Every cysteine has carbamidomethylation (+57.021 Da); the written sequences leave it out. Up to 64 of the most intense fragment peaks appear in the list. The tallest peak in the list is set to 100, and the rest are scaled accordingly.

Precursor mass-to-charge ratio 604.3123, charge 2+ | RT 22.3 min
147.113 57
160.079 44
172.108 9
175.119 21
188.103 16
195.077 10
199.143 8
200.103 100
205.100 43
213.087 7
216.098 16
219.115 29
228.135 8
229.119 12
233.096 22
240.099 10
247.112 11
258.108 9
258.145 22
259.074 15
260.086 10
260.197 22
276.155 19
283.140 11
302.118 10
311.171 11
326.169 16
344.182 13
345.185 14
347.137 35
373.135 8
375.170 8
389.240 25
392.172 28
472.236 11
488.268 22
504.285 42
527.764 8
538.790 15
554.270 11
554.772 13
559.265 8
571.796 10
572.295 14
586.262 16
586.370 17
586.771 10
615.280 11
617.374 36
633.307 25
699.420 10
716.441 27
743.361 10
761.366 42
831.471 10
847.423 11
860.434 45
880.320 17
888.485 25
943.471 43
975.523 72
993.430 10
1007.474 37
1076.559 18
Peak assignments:
y(1) +K 147.11
y(4) +SNR 504.29
y(5) +L 617.37
y(6) +V 716.44
y(7) +D 831.47
y(8) +G 888.49
y(9) +S 975.52
y(9)++ 488.27
y(10) +T 1076.56
y(10)++ 538.79
b(2) +MT 233.10
y(6)-NH3 699.42
b(3)-H2O 302.12
a(2) 205.10
internal SGD 260.09
Best candidate: MTSGDVLSNRK (90%)
Precursor mass error: +6.1 ppm; Matched intensity: 31%; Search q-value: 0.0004; Protein: Golgi-resident adenosine 3',5'-bisphosphate 3'-phosphatase (BPNT2, Q9NX62); Species: Homo sapiens; Neutral mass: 1206.610 Da; Residues whose order the peaks leave open: S8-R10
Probable co-eluting peptide: AQM[+15.9949]VQEDLEK [z=2] - b(2) 200.10, y(2) 276.16, b(3) 347.14, y(3) 389.24, y(5) 633.31, y(6) 761.37, y(7) 860.43, y(8) 1007.47

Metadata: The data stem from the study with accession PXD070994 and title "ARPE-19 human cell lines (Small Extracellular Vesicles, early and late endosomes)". Organism of origin: Homo sapiens. Recorded for this sample: strain: ARPE-19; material: late endosomes; genotype: wild type. The protease here was trypsin. Data were collected on Q Exactive HF.